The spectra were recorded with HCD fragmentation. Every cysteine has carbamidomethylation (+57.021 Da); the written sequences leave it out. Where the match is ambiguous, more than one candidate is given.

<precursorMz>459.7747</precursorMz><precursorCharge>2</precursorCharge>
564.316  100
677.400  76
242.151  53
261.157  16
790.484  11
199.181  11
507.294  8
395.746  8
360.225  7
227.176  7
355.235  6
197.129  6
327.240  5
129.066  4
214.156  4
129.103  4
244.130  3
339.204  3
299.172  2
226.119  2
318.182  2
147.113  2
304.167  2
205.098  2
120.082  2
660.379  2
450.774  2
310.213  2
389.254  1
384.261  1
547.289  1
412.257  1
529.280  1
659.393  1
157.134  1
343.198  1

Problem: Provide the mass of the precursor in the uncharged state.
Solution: 917.535 Da, which is the difference m/z − 1.00728 multiplied by 2.

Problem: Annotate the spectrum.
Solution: 147.113 y1, 261.157 y2, 360.225 y3, 507.294 y4, 564.316 y5, 677.400 y6, 339.204 y6(2+), 790.484 y7, 395.746 y7(2+), 129.066 b2, 242.151 b3, 355.235 b4, 412.257 b5, 129.103 y1-H2O, 244.130 y2-NH3, 343.198 y3-NH3, 547.289 y5-NH3, 660.379 y6-NH3, 214.156 a3, 327.240 a4, 384.261 a5, 450.774 p-H2O(2+), 199.181 internal IL-CO, 205.098 internal GF, 227.176 internal IL, 304.167 internal GFV, 318.182 internal LGF, 120.082 imm(F)

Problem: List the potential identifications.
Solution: GAILGFVNK (confidence 99%)

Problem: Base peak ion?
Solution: m/z 564.316: y5, the last 5 residues (GFVNK), charge 1+.

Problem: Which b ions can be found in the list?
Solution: b2, b3, b4 and b5.